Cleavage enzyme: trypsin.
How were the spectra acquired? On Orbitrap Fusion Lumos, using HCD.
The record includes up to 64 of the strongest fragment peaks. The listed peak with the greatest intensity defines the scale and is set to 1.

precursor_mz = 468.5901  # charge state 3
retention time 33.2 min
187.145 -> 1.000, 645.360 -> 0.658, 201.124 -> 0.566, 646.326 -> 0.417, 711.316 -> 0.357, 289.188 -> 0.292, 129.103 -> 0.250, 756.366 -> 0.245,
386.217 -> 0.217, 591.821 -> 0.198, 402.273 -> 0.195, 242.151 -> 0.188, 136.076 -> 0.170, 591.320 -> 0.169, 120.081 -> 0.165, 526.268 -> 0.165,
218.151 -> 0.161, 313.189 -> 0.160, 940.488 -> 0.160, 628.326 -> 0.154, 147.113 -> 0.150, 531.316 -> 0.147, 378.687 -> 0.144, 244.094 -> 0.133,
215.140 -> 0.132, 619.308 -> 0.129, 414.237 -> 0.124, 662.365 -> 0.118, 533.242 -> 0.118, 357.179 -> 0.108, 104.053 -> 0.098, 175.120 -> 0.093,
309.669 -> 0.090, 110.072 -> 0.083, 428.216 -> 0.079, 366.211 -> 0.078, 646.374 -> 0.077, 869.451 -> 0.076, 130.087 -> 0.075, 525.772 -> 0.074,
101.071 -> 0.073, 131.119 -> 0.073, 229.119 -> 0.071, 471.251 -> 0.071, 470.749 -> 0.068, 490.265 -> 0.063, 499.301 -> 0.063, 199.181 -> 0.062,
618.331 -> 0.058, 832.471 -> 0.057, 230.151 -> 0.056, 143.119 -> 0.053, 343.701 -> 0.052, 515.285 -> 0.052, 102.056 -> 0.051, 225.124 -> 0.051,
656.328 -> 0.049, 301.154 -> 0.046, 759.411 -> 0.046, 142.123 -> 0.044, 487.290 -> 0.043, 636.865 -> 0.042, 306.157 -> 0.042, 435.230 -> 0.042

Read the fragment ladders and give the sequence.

Precursor m/z 468.5901 at 3+ works out to 1402.748 Da neutral mass.

Reading from the C-terminal end, the y series starts at water plus a proton (19.018):
y1 147.113: +128.095 = K
y2 218.151: +71.038 = A
y3 289.188: +71.037 = A
y4 402.273: +113.085 = L/I
y5 531.316: +129.043 = E
y6 645.360: +114.044 = N
From the end of the y ladder to the whole peptide (MH+): 758.40 = a stretch that the mass alone does not identify

b ions read from the N-terminal end; the starting point is a proton (1.007):
b? 533.242: +532.235 = a stretch that the mass alone does not identify
b? 646.326: +113.084 = L/I
b? 759.411: +113.085 = L/I

Reading, N- to C-terminus: {532.235}LLNELAAK (unresolved stretches are given as masses). Each L may be isoleucine.

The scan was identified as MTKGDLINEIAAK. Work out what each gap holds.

MTKGD accounts for the 532.235 gap (calc. 532.232).
Calculated mass 1402.749 Da; observed 1402.748 Da.

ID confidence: 99%
Fragment assignments: imm E (102.056), imm M (104.053), y1-H2O (129.103), y1-NH3 (130.087), y1 (147.113), y2-NH3 (201.124), y2 (218.151), y3 (289.188), KGD internal (301.154), INE internal (357.179), y4 (402.273), KGDL internal (414.237), NEIA internal (428.216), y5 (531.316), b5 (533.242), a6 (618.331), y12^2 (636.865), y6 (645.360), b6 (646.326), b7 (759.411)